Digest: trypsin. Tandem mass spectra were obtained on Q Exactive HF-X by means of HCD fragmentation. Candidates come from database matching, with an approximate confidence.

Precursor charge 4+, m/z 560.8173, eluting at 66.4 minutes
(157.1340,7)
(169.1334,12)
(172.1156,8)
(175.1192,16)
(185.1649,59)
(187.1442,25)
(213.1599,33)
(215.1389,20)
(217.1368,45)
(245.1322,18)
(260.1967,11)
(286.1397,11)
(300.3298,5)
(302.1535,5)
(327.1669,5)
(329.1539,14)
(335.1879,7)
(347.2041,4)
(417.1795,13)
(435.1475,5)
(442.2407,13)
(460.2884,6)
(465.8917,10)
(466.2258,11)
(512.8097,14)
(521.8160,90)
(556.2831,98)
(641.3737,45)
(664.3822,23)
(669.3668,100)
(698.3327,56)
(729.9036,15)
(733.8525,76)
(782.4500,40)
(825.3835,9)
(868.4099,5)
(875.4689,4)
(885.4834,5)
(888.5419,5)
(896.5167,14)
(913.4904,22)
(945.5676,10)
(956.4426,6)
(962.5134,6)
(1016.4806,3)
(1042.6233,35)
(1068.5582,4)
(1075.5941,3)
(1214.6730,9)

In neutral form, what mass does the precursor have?
Evaluating 4 × (m/z − 1.00728) gives 2239.240 Da.

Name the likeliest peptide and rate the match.
RGDINLLMLGDPGTAKSQLLK
Probability correct: 99%

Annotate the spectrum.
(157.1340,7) [none]
(169.1334,12) [none]
(172.1156,8) [none]
(175.1192,16) [none]
(185.1649,59) [none]
(187.1442,25) [y3²⁺]
(213.1599,33) [none]
(215.1389,20) [none]
(217.1368,45) [LM-CO internal]
(245.1322,18) [LM internal]
(260.1967,11) [y2]
(286.1397,11) [GDI internal]
(300.3298,5) [none]
(302.1535,5) [MLG internal]
(327.1669,5) [PGTA internal]
(329.1539,14) [b3]
(335.1879,7) [b6²⁺]
(347.2041,4) [none]
(417.1795,13) [MLGD internal]
(435.1475,5) [none]
(442.2407,13) [b4]
(460.2884,6) [none]
(465.8917,10) [none]
(466.2258,11) [none]
(512.8097,14) [y10-H2O²⁺]
(521.8160,90) [y10²⁺]
(556.2831,98) [b5]
(641.3737,45) [a6]
(664.3822,23) [y13²⁺]
(669.3668,100) [b6]
(698.3327,56) [none]
(729.9036,15) [y14²⁺]
(733.8525,76) [none]
(782.4500,40) [b7]
(825.3835,9) [none]
(868.4099,5) [none]
(875.4689,4) [none]
(885.4834,5) [none]
(888.5419,5) [y8]
(896.5167,14) [none]
(913.4904,22) [b8]
(945.5676,10) [y9]
(956.4426,6) [none]
(962.5134,6) [none]
(1016.4806,3) [none]
(1042.6233,35) [y10]
(1068.5582,4) [none]
(1075.5941,3) [none]
(1214.6730,9) [y12]

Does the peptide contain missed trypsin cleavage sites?
After R1 and K16; 2 in total.

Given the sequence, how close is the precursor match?
From the calculated m/z, 560.8162, an error of +1.9 ppm follows.